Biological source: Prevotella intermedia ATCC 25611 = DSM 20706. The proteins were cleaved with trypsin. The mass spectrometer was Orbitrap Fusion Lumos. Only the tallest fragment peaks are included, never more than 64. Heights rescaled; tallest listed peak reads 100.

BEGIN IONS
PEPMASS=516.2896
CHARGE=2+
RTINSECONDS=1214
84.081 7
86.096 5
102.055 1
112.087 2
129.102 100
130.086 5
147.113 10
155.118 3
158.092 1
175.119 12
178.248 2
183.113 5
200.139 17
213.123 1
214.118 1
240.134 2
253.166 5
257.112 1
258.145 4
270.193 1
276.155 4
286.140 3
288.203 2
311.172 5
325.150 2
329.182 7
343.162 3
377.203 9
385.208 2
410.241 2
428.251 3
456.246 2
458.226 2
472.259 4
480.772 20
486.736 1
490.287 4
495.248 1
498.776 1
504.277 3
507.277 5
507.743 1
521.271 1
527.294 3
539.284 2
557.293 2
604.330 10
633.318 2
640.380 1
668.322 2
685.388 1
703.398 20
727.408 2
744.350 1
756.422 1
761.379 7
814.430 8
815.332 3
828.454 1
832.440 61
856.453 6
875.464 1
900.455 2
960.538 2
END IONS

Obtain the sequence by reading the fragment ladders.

The precursor has m/z 516.2896 and charge 2+, which gives a neutral mass of 1030.565 Da.

From the C-terminus, the y series, with water plus one proton (19.018) as its origin:
y1 147.113: +128.095 = K
y2 276.155: +129.042 = E
y3 377.203: +101.048 = T
y4 490.287: +113.084 = L/I
y5 604.330: +114.043 = N
y6 703.398: +99.068 = V
y7 832.440: +129.042 = E
y8 960.538: +128.098 = K
Going from the last y ion to the whole peptide (MH+): 71.03 = A

b-ion series, N-terminus onward, starting at 1.007 (a proton):
b2 200.139: +199.132 = a gap, perhaps A + K
b3 329.182: +129.043 = E
b4 428.251: +99.069 = V
b ion 756.422: +328.171 = a gap of unknown composition
From the last b ion up to MH+ less water: 257.14 = a gap, perhaps E + K, or R + T

The matched peptide is AKEVNLTEK, calculated mass 1030.566 Da. Note that the steps do not separate L from I.

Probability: 99%
Labelled peaks: 147.113 y1+; 276.155 y2+; 377.203 y3+; 490.287 y4+; 604.330 y5+; 703.398 y6+; 832.440 y7+; 960.538 y8+; 480.772 y8++; 200.139 b2+; 329.182 b3+; 428.251 b4+; 756.422 b7+; 129.102 y1-H2O+; 130.086 y1-NH3+; 258.145 y2-H2O+; 685.388 y6-H2O+; 814.430 y7-H2O+; 472.259 y8-NH3++; 183.113 b2-NH3+; 311.172 b3-H2O+; 410.241 b4-H2O+; 214.118 internal VN; 325.150 internal EVN-H2O; 343.162 internal EVN; 456.246 internal EVNL; 458.226 internal NLTE; 84.081 immonium K-NH3; 86.096 immonium L/I; 102.055 immonium E
Likely co-fragmented peptide: LRQELSER/2 at m/z 515.78, with 175.119 y1+; 270.193 b2+; 504.277 y4+; 527.294 b4+; 633.318 y5+; 640.380 b5+; 727.408 b6+; 761.379 y6+; 856.453 b7+